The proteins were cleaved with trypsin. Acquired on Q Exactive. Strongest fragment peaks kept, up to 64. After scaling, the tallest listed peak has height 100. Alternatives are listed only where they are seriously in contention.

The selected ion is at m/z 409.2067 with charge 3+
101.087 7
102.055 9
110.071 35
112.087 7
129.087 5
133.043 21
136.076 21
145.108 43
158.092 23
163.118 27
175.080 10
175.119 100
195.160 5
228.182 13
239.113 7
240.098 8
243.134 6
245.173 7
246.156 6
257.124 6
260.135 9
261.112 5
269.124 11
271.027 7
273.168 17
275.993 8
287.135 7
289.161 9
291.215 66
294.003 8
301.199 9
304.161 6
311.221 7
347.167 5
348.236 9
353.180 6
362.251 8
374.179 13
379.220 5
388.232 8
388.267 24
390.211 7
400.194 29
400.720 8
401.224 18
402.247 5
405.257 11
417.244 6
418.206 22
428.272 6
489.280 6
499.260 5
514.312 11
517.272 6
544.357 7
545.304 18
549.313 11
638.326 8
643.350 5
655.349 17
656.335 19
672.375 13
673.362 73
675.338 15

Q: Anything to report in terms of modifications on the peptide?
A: Yes. The peptide carries the following: an iTRAQ 4-plex tag on the N-terminus, carbamidomethylation on C5 and an iTRAQ 4-plex tag on K9.

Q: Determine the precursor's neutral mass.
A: Applying (m/z − 1.00728) × 3 yields 1224.598 Da.

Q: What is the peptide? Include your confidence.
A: [+144.1021]-DGTVC[+57.0215]GSNK[+144.1021], probability 99%

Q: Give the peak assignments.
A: 133.043: immonium C(cam); 145.108: tag ion; 260.135: b1; 289.161: a2; 291.215: y1; 388.232: y2-NH3; 390.211: a3; 400.194: b3-H2O; 405.257: y2; 418.206: b3; 489.280: a4; 499.260: b4-H2O; 517.272: b4; 549.313: y4